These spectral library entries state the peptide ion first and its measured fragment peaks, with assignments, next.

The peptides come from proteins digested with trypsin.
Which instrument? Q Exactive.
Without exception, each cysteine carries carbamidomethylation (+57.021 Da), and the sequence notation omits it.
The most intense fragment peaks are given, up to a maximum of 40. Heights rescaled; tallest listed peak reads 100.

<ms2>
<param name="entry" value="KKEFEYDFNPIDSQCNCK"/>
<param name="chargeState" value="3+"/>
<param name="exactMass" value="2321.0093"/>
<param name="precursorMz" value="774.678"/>
<mz>183.149 200.064 211.145 213.161 216.099 235.108 260.198 262.151 307.144 326.172 364.162 375.226 421.185 516.250 527.227 563.289 564.192 581.217 662.353 676.373 709.277 732.389 757.354 757.430 758.368 796.308 816.485 825.413 893.327 894.315 911.336 940.443 1024.416 1087.510 1104.452 1104.594 1121.473 1184.540 1201.558 2093.889</mz>
<int>19 5 3 3 7 4 6 10 8 8 3 4 10 9 3 10 3 18 3 4 8 13 4 3 22 38 6 3 4 7 100 22 21 14 4 4 71 6 40 3</int>
<ion>"internal PI-CO" "" "internal PI" "" "internal SQ" "" "" "" "y2+" "internal PID" "" "" "y3+" "" "" "" "y4-NH3+" "y4+" "b5+" "" "y5+" "" "" "" "" "y6+" "" "b6+" "y7-H2O+" "y7-NH3+" "y7+" "b7+" "y8+" "b8+" "y9-NH3+" "" "y9+" "" "b9+" ""</ion>
</ms2>
P(correct): 0.99

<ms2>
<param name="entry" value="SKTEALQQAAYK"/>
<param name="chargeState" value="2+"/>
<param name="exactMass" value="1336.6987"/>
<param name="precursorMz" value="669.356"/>
<mz>101.071 129.102 130.086 136.075 147.113 171.113 185.128 198.124 199.107 203.102 216.134 231.097 240.097 242.149 255.144 257.124 299.172 302.134 310.176 311.135 317.181 381.216 382.170 415.219 441.244 452.249 512.285 563.279 580.306 583.316 655.314 691.337 708.363 724.361 742.370 821.450 892.488 1021.529 1104.562 1122.576</mz>
<int>3 100 7 10 10 3 2 5 4 3 24 7 2 3 5 3 2 9 12 4 5 5 5 2 2 9 2 4 7 2 3 6 6 2 2 8 11 10 2 21</int>
<ion>"Q immonium" "y1-H2O+" "y1-NH3+" "Y immonium" "y1+" "" "internal AL" "b2-H2O+" "b2-NH3+" "internal TE-CO" "b2+" "internal TE" "" "internal LQ" "" "internal QQ" "b3-H2O+" "internal TEA" "y2+" "" "b3+" "y3+" "" "internal TEAL" "internal ALQQ" "y4+" "" "y5-NH3+" "y5+" "" "" "y6-NH3+" "y6+" "" "" "y7+" "y8+" "y9+" "y10-H2O+" "y10+"</ion>
</ms2>
P(correct): 0.99

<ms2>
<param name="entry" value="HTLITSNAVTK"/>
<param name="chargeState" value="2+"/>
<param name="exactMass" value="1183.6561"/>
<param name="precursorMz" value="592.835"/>
<mz>110.071 129.102 130.086 136.075 147.112 160.079 166.097 175.119 187.144 193.108 211.119 215.138 230.149 239.094 239.114 248.159 268.978 273.118 285.009 290.161 299.061 334.188 347.230 355.068 374.167 389.169 418.995 465.280 617.336 720.386 749.387 767.405 820.423 833.473 838.435 881.313 920.488 946.549 1047.605 1166.647</mz>
<int>100 22 12 7 13 5 14 8 5 5 8 5 6 14 28 26 5 5 48 9 22 5 4 52 7 15 8 6 5 7 6 4 12 8 7 7 3 12 7 14</int>
<ion>"H immonium" "y1-H2O+" "y1-NH3+" "" "y1+" "" "" "" "internal TL-CO" "" "a2+" "internal TL" "y2-H2O+" "" "b2+" "y2+" "" "internal SNA" "" "" "" "b3-H2O+" "y3+" "" "internal TSNA" "" "" "b4+" "" "y7+" "b7-H2O+" "b7+" "b8-H2O+" "y8+" "b8+" "" "b9-NH3+" "y9+" "y10+" ""</ion>
</ms2>
P(correct): 0.99

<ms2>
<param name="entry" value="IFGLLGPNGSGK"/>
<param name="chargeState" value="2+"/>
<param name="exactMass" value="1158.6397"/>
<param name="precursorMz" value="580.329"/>
<mz>101.071 110.072 111.982 120.081 129.103 130.086 136.076 143.118 147.113 157.097 185.165 200.139 204.135 205.099 218.151 233.165 261.160 269.124 273.159 284.197 291.166 318.182 346.141 348.188 378.141 386.245 403.270 414.274 462.233 541.274 542.264 559.286 598.292 599.279 616.306 729.390 882.463 899.495 942.475 1046.555</mz>
<int>3 9 4 100 17 8 14 3 10 29 4 3 7 24 8 65 29 5 4 5 8 66 3 20 8 4 11 10 4 3 3 33 10 11 78 51 4 35 3 4</int>
<ion>"" "" "" "F immonium" "y1-H2O+" "y1-NH3+" "" "" "y1+" "" "" "" "y2+" "internal FG" "" "a2+" "b2+" "internal GPN" "y3-H2O+" "internal GLL" "y3+" "b3+" "" "y4+" "" "" "" "" "y5+" "y6-H2O+" "" "y6+" "y7-H2O+" "y7-NH3+" "y7+" "y8+" "y10-NH3+" "y10+" "" ""</ion>
</ms2>
P(correct): 0.99